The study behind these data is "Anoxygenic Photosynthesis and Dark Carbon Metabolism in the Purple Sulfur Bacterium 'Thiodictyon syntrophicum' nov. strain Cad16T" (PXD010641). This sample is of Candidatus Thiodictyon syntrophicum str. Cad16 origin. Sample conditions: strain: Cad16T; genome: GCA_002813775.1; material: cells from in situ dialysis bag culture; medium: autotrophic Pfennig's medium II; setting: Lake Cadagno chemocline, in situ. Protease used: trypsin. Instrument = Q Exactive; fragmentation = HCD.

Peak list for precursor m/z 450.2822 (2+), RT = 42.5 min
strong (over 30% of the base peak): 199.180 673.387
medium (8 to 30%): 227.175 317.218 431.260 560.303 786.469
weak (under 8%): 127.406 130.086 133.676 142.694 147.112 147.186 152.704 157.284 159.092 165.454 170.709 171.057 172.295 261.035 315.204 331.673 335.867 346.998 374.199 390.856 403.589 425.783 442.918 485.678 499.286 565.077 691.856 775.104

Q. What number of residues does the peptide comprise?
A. Residues: 8.

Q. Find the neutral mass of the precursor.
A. 898.550 Da, where the mass equals 2 times (m/z − 1.00728).

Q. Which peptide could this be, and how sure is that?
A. LLLDLANK - very high

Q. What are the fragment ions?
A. y1-NH3 130.086, y1 147.112, a2 199.180, b2 227.175, y5 560.303, y6 673.387, y7 786.469

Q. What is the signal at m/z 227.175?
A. It is b2 at m/z 227.175: the first 2 residues (LL), charge 1+.

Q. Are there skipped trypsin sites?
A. The peptide contains none.

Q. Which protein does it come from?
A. Uncharacterized protein (THSYN_17715, A0A2K8UAJ2), residues 48 to 55.